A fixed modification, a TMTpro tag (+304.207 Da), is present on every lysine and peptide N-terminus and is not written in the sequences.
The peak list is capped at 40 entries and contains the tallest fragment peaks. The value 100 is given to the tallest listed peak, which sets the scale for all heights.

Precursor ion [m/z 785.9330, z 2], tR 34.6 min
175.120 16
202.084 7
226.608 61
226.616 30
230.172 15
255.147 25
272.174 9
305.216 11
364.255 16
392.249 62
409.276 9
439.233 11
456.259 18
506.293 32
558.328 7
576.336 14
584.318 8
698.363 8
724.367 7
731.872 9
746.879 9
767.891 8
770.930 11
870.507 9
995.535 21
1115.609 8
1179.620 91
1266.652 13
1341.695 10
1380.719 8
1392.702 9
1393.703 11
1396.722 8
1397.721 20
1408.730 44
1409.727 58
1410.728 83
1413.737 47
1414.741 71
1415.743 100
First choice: SPSPISNQPSPR
Reliability: 0.99
Alternatives: none
Modifications: only the fixed ones
Precursor mass error: +5.0 ppm
Backbone bonds with an ion: 7 of 11
Protein match: TGF-beta-activated kinase 1 and MAP3K7-binding protein 3 (Tab3, Q571K4)
Taxon: Mus musculus
Order not shown by the fragments: P2-S3, P4-S6, P9-S10
What each peak is: {"175.120": "y1", "272.174": "y2", "456.259": "y4", "584.318": "y5", "698.363": "y6", "995.535": "y9", "1179.620": "y11", "392.249": "b1", "576.336": "b3", "1115.609": "b8", "255.147": "y2-17", "439.233": "y4-17", "558.328": "b3-18", "364.255": "a1", "305.216": "intact tag"}

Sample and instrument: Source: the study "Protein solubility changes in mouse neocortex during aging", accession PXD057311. Organism of origin: Mus musculus. Recorded for this sample: run type: fraction series; material: neocortex; fraction: basic pH fraction 54. The digest was prepared with trypsin. MS/MS on Orbitrap Exploris 480, fragmentation by HCD.